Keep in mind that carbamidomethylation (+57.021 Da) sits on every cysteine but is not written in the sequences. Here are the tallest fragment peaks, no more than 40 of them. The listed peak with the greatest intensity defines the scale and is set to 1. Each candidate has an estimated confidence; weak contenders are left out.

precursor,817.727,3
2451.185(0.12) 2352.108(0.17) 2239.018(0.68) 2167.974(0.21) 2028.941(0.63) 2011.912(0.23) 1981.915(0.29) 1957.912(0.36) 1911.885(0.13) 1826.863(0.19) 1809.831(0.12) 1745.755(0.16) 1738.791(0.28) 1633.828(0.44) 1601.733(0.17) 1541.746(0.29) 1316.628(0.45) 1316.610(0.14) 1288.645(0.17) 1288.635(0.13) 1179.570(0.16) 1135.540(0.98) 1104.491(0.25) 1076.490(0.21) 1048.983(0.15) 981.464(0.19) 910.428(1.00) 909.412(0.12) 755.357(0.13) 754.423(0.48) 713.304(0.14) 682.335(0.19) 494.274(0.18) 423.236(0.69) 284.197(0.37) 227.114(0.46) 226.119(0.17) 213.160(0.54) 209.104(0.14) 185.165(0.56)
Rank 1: VLAADATAHANSGHPGAPMGMAPVAH [99%]
Modified residues: none | Chemical formula: C104H163N33O32S2 | Monoisotopic mass: 2450.1583 Da | Precursor neutral mass: 2450.159 Da | Cleavage: one end was not made by the enzyme | Residues the ladder does not order: A6-T7, A10-G13, P15-G16, P18-M19, P23-V24, A25-H26
Peaks accounted for:
2451.185(0.12)(p) 2352.108(0.17)(y25) 2239.018(0.68)(y24) 2167.974(0.21)(y23) 2028.941(0.63)(b22) 2011.912(0.23)(b22-NH3) 1981.915(0.29)(y21) 1957.912(0.36)(b21) 1911.885(0.13)(?) 1826.863(0.19)(b20) 1809.831(0.12)(y19) 1745.755(0.16)(?) 1738.791(0.28)(y18) 1633.828(0.44)(?) 1601.733(0.17)(y17) 1541.746(0.29)(b17) 1316.628(0.45)(b14) 1316.610(0.14)(?) 1288.645(0.17)(a14) 1288.635(0.13)(?) 1179.570(0.16)(b13) 1135.540(0.98)(y12) 1104.491(0.25)(?) 1076.490(0.21)(?) 1048.983(0.15)(y22++) 981.464(0.19)(y10) 910.428(1.00)(y9) 909.412(0.12)(?) 755.357(0.13)(?) 754.423(0.48)(?) 713.304(0.14)(?) 682.335(0.19)(y7) 494.274(0.18)(y5) 423.236(0.69)(y4) 284.197(0.37)(b3) 227.114(0.46)(y2) 226.119(0.17)(internal PGA) 213.160(0.54)(b2) 209.104(0.14)(y2-H2O) 185.165(0.56)(a2)

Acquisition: The sample under study is from Sordaria macrospora. Conditions of this sample: material: mycelium; medium: Sordaria Westergaard's medium with 50 nM biotin and 40 mg/L arginine; time: 4 days growth; treatment: biotin boost 10 µM, 30 min; extract: biotin affinity purification (Strep-Tactin). The peptides come from proteins digested with trypsin. Instrument = Q Exactive HF. The peak lists were processed by MaxQuant, which moves fragments of known charge to their 1+ m/z.